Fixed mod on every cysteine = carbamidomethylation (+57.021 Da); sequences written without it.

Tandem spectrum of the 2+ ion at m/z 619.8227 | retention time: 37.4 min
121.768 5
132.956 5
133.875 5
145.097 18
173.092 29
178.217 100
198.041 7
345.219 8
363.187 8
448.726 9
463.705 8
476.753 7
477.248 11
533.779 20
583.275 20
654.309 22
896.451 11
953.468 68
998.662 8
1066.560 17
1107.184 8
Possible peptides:
  TAIGK(+114.04)AGYTDK (very high, 99%)
Mods: a diglycine remnant of ubiquitin on K5
Chemical formula: C53H87N15O19
Precursor error: +0.5 ppm
Intensity explained: 57%
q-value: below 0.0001
Measured neutral mass: 1237.631 Da
Order not fixed by the main ion series: T1-A2, G7-Y8, T9-K11
Peak annotations: a2 145.097, b2 173.092, y3 363.187, y7^2 448.726, y9^2 533.779, y5 583.275, y6 654.309, y7 896.451, y8 953.468, y9 1066.560

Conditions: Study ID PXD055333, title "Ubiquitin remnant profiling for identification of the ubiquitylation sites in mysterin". Material from Homo sapiens was analysed. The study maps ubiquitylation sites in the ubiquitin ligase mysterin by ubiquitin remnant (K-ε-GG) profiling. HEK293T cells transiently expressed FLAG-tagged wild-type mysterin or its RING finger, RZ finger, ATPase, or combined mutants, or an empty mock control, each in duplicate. The sample: strain: HEK293T; material: cells; genotype: mysterin RING finger and ATPase mutant (H4014N/K2426A/K2775A) overexpression; extract: K-ε-GG ubiquitin remnant peptide enrichment. The sample was digested using trypsin. Setup: Orbitrap Fusion Lumos, HCD.